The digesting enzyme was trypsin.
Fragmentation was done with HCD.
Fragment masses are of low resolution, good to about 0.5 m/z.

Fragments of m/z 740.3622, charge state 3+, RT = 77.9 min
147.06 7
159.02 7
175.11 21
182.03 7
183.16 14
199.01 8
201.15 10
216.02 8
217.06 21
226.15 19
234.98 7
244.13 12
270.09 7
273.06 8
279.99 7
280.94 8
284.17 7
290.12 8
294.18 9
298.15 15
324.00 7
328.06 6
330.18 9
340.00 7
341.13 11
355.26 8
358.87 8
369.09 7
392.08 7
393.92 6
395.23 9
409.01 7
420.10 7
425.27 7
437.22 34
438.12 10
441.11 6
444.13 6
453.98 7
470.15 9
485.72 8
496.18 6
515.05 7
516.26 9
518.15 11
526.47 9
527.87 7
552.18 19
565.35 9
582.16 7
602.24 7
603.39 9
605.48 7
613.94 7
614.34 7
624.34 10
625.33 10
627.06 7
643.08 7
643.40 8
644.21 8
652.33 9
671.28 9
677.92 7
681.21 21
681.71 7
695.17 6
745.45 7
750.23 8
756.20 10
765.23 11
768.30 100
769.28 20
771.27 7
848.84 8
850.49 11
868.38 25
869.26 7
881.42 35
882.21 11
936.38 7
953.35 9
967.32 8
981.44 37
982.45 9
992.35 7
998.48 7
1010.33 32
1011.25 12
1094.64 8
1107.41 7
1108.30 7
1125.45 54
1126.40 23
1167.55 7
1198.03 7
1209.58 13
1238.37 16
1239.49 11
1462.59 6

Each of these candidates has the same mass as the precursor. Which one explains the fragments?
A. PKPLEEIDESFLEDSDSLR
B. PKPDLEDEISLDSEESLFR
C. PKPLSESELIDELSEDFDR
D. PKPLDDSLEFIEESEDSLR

Candidate C: PKPLSESELIDELSEDFDR. The b and y ion matches total 5 for A, 5 for B, 20 for C and 2 for D.

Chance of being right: 99%
Assigned peaks:
175.11	y1
226.15	b2
273.06	y2-NH3
290.12	y2
341.13	y5++
420.10	y3-NH3
437.22	y3
438.12	y3 M+1
441.11	y7++
552.18	y4
605.48	b11++
624.34	a6
652.33	b6
681.21	y5
750.23	y6-H2O
768.30	y6
769.28	y6 M+1
848.84	y14++
868.38	b8
869.26	b8 M+1
881.42	y7
981.44	b9
982.45	b9 M+1
992.35	y8-H2O
1010.33	y8
1011.25	y8 M+1
1094.64	b10
1107.41	y9-H2O
1125.45	y9
1126.40	y9 M+1
1209.58	b11
1238.37	y10
1239.49	y10 M+1
1462.59	y12-H2O